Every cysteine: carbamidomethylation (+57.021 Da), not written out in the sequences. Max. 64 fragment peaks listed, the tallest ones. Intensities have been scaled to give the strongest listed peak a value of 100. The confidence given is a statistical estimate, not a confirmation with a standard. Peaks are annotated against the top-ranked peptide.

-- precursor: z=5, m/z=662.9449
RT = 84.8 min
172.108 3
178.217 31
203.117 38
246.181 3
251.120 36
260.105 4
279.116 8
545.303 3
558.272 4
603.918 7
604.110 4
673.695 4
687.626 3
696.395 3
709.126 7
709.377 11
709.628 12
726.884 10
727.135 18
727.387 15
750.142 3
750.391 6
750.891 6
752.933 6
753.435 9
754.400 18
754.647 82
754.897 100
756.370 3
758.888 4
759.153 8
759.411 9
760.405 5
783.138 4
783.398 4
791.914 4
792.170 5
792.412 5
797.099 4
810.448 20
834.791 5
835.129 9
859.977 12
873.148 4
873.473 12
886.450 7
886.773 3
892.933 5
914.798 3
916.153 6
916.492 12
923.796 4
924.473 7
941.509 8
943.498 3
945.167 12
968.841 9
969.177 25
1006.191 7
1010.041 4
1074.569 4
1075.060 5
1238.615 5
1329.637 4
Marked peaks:
696.395 → y11²⁺
752.933 → y12²⁺
810.448 → y13²⁺
859.977 → y14²⁺
941.509 → y15²⁺
1010.041 → y16²⁺
673.695 → y16³⁺
1074.569 → y17²⁺
759.411 → y18³⁺
797.099 → y19³⁺
834.791 → y20³⁺
873.148 → y21³⁺
916.153 → y22³⁺
945.167 → y23³⁺
968.841 → y24³⁺
279.116 → b2
251.120 → a2
753.435 → y12²⁺ M+1
835.129 → y20³⁺ M+1
916.492 → y22³⁺ M+1
969.177 → y24³⁺ M+1
Proposed sequence: FMQASEDLLKEHYVDLKDRPFFAGLVK(+114.04) - 0.80 / FMQASEDLLKEHYVDLK(+114.04)DRPFFAGLVK - 0.20
The doubt is over which residue is modified.

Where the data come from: The sample derives from Homo sapiens. Conditions of this sample: strain: HEK293T; material: cells; genotype: mysterin RING finger and RZ finger mutant (H4014N/H4509A) overexpression; extract: K-ε-GG ubiquitin remnant peptide enrichment. Digestion protease: trypsin. The measurements used Orbitrap Fusion Lumos as the mass spectrometer and HCD for fragmentation.